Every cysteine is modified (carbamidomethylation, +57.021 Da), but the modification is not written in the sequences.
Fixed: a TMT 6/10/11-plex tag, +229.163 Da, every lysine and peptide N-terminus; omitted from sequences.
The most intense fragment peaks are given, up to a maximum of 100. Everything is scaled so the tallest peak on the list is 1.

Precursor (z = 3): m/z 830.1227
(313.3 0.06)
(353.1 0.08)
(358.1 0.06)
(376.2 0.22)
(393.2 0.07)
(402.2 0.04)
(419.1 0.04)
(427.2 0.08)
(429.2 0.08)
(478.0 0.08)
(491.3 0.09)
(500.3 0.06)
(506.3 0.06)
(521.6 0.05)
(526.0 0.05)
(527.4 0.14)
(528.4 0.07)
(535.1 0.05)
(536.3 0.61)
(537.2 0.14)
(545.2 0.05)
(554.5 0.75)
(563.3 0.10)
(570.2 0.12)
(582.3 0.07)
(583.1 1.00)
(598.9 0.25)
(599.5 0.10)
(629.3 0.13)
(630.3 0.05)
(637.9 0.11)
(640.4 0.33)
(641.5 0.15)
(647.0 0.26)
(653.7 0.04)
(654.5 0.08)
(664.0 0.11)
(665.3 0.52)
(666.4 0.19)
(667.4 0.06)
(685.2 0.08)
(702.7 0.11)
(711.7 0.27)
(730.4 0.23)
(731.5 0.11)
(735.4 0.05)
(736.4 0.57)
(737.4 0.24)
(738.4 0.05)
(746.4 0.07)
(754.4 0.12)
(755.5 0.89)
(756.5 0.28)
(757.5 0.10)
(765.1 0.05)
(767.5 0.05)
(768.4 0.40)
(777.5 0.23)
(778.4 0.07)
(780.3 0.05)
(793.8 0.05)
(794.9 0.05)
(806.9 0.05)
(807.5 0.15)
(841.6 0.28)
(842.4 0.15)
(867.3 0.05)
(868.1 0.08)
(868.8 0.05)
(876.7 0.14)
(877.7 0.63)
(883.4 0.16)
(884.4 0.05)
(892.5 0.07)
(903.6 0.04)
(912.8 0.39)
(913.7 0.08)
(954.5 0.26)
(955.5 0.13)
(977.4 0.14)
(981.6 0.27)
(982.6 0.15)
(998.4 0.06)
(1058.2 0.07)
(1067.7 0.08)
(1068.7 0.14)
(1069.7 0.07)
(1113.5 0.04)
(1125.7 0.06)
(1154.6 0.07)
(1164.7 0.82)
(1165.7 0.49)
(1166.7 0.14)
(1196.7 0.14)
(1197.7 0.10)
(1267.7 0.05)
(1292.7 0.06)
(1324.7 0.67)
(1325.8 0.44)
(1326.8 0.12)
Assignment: LAIIDPESGAQPLFAAECK
Conf.: 99%
Mods: only the fixed ones
Precursor error: +0.6 ppm
Explained intensity: 70%
Cleavages seen: 15 of 18
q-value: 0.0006
Neutral mass: 2487.346 Da
Order not fixed by the main ion series: L1-I3, P6-E7
Ion assignments:
  376.2 y1
  536.3 y2
  665.3 y3
  736.4 y4
  807.5 y5
  954.5 y6
  478.0 y6 2+
  1067.7 y7
  1164.7 y8
  583.1 y8 2+
  1292.7 y9
  647.0 y9 2+
  754.4 y12 2+
  867.3 y14 2+
  527.4 b3
  640.4 b4
  755.5 b5
  1068.7 b8
  1125.7 b9
  563.3 b9 2+
  1196.7 b10
  598.9 b10 2+
  1324.7 b11
  711.7 b12 2+
  768.4 b13 2+
  841.6 b14 2+
  912.8 b16 2+
  637.9 y9-H2O 2+
  554.5 b9-H2O 2+
  903.6 b16-H2O 2+
  981.6 y16 2+ or b7
  537.2 y2 iso1
  641.5 b4 iso1
  666.4 y3 iso1
  737.4 y4 iso1
  756.5 b5 iso1
  955.5 y6 iso1
  1069.7 b8 iso1
  1165.7 y8 iso1
  1197.7 b10 iso1
  1325.8 b11 iso1

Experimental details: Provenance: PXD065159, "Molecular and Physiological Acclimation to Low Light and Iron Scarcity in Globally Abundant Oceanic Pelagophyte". Organism(s): Pelagomonas calceolata. Experimental condition: strain: CCMP1756; material: cells; medium: Aquil synthetic seawater; mixed conditions: iron replete, deplete and resupply at high and low light, day and night, plus pooled reference; fraction: 4. Cleaved with trypsin. Measured on LTQ Orbitrap Velos (CID). MS2 resolution: low (0.5 m/z tolerance).